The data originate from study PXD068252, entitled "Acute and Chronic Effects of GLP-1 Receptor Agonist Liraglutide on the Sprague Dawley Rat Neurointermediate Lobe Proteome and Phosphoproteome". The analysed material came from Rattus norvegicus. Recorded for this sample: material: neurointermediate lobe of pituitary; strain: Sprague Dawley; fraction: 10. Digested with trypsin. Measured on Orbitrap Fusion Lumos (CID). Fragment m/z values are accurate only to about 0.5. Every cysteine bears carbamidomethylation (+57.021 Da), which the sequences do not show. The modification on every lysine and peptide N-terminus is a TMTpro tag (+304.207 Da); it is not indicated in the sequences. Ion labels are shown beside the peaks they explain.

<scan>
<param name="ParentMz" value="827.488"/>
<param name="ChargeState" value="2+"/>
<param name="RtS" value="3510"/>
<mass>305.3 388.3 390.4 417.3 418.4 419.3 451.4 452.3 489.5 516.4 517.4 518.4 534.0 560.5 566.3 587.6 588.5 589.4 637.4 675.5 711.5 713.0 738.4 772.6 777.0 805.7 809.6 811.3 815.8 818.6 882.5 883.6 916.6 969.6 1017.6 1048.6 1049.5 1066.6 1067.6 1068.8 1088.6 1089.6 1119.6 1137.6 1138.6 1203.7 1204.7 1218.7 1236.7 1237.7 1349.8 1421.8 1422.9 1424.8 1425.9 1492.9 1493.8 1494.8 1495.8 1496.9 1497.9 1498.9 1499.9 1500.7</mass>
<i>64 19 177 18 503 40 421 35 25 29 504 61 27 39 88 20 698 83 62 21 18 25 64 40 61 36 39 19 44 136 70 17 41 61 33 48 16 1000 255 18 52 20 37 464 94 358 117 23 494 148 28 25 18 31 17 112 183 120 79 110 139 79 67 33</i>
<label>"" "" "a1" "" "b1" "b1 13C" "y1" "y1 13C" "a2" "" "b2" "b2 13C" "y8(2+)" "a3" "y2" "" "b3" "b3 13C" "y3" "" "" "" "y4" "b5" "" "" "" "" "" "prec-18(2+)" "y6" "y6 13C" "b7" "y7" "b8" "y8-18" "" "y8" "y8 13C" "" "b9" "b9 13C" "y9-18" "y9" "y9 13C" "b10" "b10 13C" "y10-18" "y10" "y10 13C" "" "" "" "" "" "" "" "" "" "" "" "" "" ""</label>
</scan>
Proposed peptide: IVAPSGSTADK (confidence 0.99)
Mods: only the fixed ones
Formula: C60[13C]14H126N14[15N]4O23
Calculated mass: 1652.9594 Da
Cleavages seen: 9 of 10
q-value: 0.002
Source protein: Bifunctional purine biosynthesis protein ATIC (Atic, O35567)
Organism: Rattus norvegicus
Measured neutral mass: 1652.961 Da
Cleavage: one end was not made by the enzyme